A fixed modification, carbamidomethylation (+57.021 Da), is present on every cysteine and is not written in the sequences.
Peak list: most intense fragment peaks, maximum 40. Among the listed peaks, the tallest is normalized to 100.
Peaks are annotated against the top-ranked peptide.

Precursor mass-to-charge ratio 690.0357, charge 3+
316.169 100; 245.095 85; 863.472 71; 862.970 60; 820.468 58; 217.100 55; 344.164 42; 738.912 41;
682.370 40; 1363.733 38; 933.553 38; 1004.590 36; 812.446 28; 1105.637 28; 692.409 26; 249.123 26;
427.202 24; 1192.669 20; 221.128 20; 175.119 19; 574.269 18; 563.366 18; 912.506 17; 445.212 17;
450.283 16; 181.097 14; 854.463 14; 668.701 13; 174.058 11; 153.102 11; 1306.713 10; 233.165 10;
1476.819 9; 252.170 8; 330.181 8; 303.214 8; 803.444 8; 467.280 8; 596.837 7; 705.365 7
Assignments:
m/z 174.06: b1
m/z 175.12: y1
m/z 217.10: a2
m/z 221.13: internal TF-CO
m/z 245.10: b2
m/z 249.12: internal TF
m/z 303.21: y2
m/z 316.17: a3
m/z 344.16: b3
m/z 427.20: b4-H2O
m/z 445.21: b4
m/z 450.28: y3
m/z 467.28: y7 2+
m/z 563.37: y4
m/z 574.27: b5-H2O
m/z 596.84: y10 2+
m/z 682.37: y12 2+
m/z 692.41: y5
m/z 705.37: b6
m/z 738.91: y13 2+
m/z 803.44: y6-NH3
m/z 812.45: y14 2+
m/z 820.47: y6
m/z 854.46: y15-NH3 2+
m/z 862.97: y15 2+
m/z 863.47: y15 2+ iso1
m/z 912.51: y16 2+
m/z 933.55: y7
m/z 1004.59: y8
m/z 1105.64: y9
m/z 1192.67: y10
m/z 1306.71: y11
m/z 1363.73: y12
m/z 1476.82: y13
Putative IDs:
- [Acetyl]-MAVTFIGNSTAIQELFKR (prob. 99%)
PTMs: acetylation on the N-terminus
Precursor error: +1.4 ppm
Intensity explained: 94%
Backbone bonds with an ion: 17 of 17
Taxon: Homo sapiens
Observed mass: 2067.085 Da

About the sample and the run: The sample comes from Homo sapiens. Conditions of this sample: strain: A549; material: cells; treatment: TNF-alpha; extract: FLAG-TNF receptor complex pull-down, in-gel digestion; method: SILAC labelling; fraction: 6. Protease for the digest: trypsin. Fragmentation by HCD.